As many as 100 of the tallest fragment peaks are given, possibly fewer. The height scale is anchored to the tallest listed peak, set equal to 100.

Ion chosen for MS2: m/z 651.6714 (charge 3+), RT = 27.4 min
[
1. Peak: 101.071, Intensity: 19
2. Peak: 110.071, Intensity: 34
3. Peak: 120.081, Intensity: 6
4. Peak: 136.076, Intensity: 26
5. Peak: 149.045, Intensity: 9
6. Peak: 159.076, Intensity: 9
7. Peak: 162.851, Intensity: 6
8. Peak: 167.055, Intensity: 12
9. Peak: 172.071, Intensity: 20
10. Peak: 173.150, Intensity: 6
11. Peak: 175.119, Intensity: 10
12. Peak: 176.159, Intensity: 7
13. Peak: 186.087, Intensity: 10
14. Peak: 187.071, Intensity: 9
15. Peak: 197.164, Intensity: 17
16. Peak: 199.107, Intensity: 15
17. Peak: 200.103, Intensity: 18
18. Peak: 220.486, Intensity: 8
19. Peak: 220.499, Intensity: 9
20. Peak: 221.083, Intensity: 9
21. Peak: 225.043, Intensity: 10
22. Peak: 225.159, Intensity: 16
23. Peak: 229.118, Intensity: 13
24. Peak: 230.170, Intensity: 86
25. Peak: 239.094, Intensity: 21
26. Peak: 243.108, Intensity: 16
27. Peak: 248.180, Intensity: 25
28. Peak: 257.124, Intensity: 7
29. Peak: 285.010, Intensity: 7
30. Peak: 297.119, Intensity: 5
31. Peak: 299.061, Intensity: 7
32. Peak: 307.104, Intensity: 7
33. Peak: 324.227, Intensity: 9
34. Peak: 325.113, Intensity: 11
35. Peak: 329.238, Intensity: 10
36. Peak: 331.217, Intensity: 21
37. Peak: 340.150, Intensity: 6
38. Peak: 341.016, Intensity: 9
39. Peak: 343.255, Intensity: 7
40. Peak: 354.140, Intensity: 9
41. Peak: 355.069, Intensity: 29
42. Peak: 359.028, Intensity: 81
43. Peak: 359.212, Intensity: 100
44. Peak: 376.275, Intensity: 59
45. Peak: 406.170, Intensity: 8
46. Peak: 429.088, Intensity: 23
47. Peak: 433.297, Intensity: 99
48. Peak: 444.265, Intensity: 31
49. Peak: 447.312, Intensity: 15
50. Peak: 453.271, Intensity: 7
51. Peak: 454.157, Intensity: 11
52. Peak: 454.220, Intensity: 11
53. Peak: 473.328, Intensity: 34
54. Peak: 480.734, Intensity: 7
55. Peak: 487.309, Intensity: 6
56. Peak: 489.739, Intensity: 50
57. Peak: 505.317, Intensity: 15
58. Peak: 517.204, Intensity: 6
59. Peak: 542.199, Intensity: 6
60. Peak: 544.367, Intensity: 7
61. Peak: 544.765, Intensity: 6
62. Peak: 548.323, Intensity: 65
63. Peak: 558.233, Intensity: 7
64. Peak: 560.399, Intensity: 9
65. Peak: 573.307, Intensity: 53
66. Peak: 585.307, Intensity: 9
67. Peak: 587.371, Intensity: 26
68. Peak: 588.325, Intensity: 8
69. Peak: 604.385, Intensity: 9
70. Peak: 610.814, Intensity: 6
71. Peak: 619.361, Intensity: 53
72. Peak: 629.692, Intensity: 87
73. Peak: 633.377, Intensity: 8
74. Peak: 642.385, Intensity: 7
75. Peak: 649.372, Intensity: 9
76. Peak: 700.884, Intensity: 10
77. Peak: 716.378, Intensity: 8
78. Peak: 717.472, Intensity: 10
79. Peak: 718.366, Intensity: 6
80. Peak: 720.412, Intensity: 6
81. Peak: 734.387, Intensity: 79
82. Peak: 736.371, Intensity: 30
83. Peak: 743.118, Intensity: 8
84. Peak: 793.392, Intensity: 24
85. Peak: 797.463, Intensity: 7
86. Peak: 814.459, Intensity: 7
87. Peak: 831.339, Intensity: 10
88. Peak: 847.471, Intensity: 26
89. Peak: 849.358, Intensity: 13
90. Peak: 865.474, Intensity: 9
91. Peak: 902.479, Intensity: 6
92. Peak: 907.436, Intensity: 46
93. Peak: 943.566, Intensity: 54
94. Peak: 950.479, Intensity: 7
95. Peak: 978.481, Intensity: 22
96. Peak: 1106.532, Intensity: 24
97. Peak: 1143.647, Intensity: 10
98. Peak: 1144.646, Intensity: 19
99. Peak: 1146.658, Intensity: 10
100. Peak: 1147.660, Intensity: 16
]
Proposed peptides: {"(+229.16)-VN(+0.98)EYGNAQLDADGK(+229.16)": 0.99}
Modifications: a TMT 6/10/11-plex tag on the N-terminus, deamidation on N2 and a TMT 6/10/11-plex tag on K14
Formula: C78[13C]8H135N19[15N]2O30
Calculated mass: 1951.9893 Da
Precursor error: +1.6 ppm
Matched intensity: 40%
Cleavages seen: 13 of 13
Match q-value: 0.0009
Observed mass: 1951.992 Da
Residues the ladder does not order: none
Fragment matches:
433.30: y2
230.17: whole tag
734.39: y5
548.32: y3
376.28: y1
619.36: y4
573.31: b3
907.44: b6
444.27: b2
736.37: b4
847.47: y6
136.08: imm(Y)
1106.53: b8
793.39: b5
978.48: b7
101.07: imm(Q)
243.11: int GNA
329.24: b1
406.17: int YGNA
716.38: y5-H2O
950.48: a7
718.37: b4-H2O

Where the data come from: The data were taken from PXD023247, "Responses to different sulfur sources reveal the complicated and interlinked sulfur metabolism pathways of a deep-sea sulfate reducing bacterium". The material is from Oceanidesulfovibrio marinus. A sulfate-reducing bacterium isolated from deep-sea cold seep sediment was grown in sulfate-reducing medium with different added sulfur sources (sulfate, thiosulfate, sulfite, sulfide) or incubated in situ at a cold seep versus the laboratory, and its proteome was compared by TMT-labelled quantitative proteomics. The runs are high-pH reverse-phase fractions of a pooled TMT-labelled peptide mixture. Recorded for this sample: run type: fraction series; strain: CS1; material: cells. Proteins were digested with trypsin. Setup: Q Exactive Plus, HCD.